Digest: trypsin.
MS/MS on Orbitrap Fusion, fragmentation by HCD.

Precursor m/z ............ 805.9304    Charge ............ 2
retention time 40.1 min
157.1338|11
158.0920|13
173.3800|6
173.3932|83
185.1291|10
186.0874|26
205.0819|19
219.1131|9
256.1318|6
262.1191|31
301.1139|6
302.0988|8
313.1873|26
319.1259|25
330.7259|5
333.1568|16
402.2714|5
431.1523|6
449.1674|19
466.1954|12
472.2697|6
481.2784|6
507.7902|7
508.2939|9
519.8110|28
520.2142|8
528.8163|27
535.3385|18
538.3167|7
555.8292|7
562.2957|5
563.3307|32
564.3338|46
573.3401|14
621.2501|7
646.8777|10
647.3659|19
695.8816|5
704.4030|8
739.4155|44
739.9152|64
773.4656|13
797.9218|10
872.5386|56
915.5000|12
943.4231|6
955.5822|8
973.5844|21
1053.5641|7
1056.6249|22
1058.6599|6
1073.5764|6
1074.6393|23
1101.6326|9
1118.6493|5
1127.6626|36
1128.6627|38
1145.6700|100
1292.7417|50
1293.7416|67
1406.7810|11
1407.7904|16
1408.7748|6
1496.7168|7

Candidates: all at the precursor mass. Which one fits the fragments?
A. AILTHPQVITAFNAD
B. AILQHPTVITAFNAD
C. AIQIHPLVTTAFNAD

AIQIHPLVTTAFNAD, option C. Matched b and y ions stand at 12 for A, 13 for B and 16 for C.

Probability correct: 99%
Ions assigned: 157.1338 -> a2; 158.0920 -> internal-NA-CO; 185.1291 -> b2; 186.0874 -> internal-NA; 205.0819 -> y2; 219.1131 -> internal-AF; 262.1191 -> internal-FN; 301.1139 -> y3-H2O; 302.0988 -> y3-NH3; 313.1873 -> b3; 319.1259 -> y3; 333.1568 -> internal-AFN; 449.1674 -> y4-NH3; 466.1954 -> y4; 528.8163 -> b10-H2O^2+; 535.3385 -> a5; 563.3307 -> b5; 564.3338 -> b11-H2O^2+; 573.3401 -> b11^2+; 621.2501 -> y6-NH3; 646.8777 -> b12^2+; 739.4155 -> b14^2+; 739.9152 -> b14^2+ isotope; 773.4656 -> b7; 872.5386 -> b8; 955.5822 -> b9-H2O; 973.5844 -> b9; 1056.6249 -> b10-H2O; 1074.6393 -> b10; 1127.6626 -> b11-H2O; 1128.6627 -> b11-H2O isotope; 1145.6700 -> b11; 1292.7417 -> b12; 1293.7416 -> b12 isotope; 1406.7810 -> b13; 1407.7904 -> b13 isotope